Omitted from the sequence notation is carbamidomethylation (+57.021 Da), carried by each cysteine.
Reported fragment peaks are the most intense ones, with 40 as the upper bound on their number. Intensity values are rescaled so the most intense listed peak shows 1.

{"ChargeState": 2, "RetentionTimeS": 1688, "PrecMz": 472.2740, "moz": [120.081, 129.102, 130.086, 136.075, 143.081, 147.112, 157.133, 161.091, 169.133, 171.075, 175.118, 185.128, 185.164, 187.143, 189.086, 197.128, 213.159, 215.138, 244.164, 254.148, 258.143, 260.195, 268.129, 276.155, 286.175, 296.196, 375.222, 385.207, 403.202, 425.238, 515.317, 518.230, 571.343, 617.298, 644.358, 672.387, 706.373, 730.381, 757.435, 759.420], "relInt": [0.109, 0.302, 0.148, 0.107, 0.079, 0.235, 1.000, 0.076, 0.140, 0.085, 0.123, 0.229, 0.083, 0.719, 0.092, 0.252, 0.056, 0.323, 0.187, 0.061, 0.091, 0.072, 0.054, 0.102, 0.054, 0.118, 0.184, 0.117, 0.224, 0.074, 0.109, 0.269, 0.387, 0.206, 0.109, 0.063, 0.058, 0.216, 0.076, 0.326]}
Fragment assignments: 147.112 [y1], 276.155 [y2], 375.222 [y3], 571.343 [y5], 286.175 [y5++], 672.387 [y6], 759.420 [y7], 185.128 [b2], 129.102 [y1-H2O], 130.086 [y1-NH3], 258.143 [y2-H2O], 254.148 [b3-H2O], 157.133 [a2], 244.164 [a3], 161.091 [internal ST-CO], 169.133 [internal PV-CO], 171.075 [internal ST-H2O], 189.086 [internal ST], 197.128 [internal PV], 296.196 [internal PVV], 385.207 [internal STPV], 425.238 [internal PVVE]
Leading candidate: ALSTPVVEK
Posterior probability: 99%
Other possibilities: -
Calculated mass: 942.5386 Da
Matched intensity: 59%
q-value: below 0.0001
Species: Mus musculus
Observed mass: 942.533 Da
Stretches of unproven order: A1-L2, P5-V6

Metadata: The analysed material came from Mus musculus. The sample: material: male germ cells; fraction: fraction 1. Protease used: trypsin. For these measurements the instrument was Q Exactive HF and fragmentation was done by HCD.